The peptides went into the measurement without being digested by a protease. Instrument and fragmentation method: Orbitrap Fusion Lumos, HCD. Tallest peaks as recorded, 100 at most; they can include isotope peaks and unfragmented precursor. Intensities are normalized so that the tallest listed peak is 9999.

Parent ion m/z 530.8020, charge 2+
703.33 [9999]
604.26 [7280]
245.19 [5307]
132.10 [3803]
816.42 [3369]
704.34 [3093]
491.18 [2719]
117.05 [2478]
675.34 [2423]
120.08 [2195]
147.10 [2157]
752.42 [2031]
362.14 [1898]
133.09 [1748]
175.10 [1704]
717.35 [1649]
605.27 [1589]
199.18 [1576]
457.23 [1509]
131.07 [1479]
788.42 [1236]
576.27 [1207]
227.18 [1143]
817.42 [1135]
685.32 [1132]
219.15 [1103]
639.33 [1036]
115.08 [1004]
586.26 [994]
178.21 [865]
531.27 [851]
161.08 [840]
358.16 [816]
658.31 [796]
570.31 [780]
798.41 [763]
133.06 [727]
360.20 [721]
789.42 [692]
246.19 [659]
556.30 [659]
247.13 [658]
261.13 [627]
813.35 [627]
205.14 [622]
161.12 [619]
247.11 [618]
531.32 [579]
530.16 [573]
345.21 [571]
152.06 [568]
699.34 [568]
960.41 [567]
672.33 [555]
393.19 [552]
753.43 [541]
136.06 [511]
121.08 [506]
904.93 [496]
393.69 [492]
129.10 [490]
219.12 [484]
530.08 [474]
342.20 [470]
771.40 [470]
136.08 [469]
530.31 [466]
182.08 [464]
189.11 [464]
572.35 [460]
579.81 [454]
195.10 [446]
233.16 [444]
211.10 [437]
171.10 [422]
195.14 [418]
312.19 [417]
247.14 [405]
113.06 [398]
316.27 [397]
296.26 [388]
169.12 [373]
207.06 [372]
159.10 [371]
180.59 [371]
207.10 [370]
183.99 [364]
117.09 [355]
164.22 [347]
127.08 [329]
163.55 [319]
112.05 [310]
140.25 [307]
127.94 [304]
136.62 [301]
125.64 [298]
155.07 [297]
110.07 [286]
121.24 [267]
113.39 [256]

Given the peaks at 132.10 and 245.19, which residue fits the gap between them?
The gap equals 113.09 and corresponds to leucine or isoleucine (L/I), which has a residue mass of 113.08.

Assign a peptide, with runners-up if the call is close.
M(+15.99)VDELVLLL (99%)

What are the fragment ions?
y1 132.10; y2-H2O 227.18; y2 245.19; y2 isotope 246.19; b2 247.11; int. ELV 342.20; int. DEL 358.16; b3 362.14; int. VDEL 457.23; b4 491.18; a5 576.27; b5-H2O 586.26; b5 604.26; b5 isotope 605.27; b6-CH4SO 639.33; a6 675.34; b6-H2O 685.32; b6 703.33; b6 isotope 704.34; b7-CH4SO 752.42; b7-CH4SO isotope 753.43; a7 788.42; a7 isotope 789.42; b7-H2O 798.41; b7 816.42; b7 isotope 817.42